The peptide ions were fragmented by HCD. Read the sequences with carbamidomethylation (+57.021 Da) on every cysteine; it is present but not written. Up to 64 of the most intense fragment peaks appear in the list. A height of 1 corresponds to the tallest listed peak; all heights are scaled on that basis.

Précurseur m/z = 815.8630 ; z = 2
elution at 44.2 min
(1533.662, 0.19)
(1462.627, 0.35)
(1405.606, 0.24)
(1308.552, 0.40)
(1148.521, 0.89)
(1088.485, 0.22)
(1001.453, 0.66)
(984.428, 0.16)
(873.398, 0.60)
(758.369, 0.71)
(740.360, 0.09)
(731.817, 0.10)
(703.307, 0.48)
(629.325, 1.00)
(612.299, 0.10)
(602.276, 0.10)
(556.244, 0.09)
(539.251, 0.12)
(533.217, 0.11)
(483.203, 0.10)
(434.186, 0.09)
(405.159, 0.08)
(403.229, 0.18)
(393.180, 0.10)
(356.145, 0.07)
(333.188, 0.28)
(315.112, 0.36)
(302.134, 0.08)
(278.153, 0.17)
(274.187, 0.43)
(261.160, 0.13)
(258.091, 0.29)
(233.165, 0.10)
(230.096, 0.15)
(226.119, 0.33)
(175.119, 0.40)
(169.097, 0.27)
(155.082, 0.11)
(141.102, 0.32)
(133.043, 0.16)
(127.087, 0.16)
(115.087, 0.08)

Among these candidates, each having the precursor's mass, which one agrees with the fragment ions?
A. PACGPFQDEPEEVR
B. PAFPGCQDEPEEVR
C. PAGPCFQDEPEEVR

C, that is, PAGPCFQDEPEEVR.

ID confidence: 99%
Fragment matches: [(175.12, "y1"), (274.19, "y2"), (403.23, "y3"), (629.33, "y5"), (758.37, "y6"), (873.40, "y7"), (1001.45, "y8"), (1148.52, "y9"), (1308.55, "y10"), (1405.61, "y11"), (703.31, "y11²⁺"), (1462.63, "y12"), (731.82, "y12²⁺"), (1533.66, "y13"), (169.10, "b2"), (226.12, "b3"), (483.20, "b5"), (612.30, "y5-NH3"), (740.36, "y6-H2O"), (984.43, "y8-NH3"), (141.10, "a2"), (127.09, "internal-GP-CO"), (155.08, "internal-GP"), (230.10, "internal-PC-CO"), (258.09, "internal-PC"), (315.11, "internal-GPC"), (356.15, "internal-EPE"), (405.16, "internal-PCF"), (533.22, "internal-PCFQ"), (133.04, "imm C(cam)")]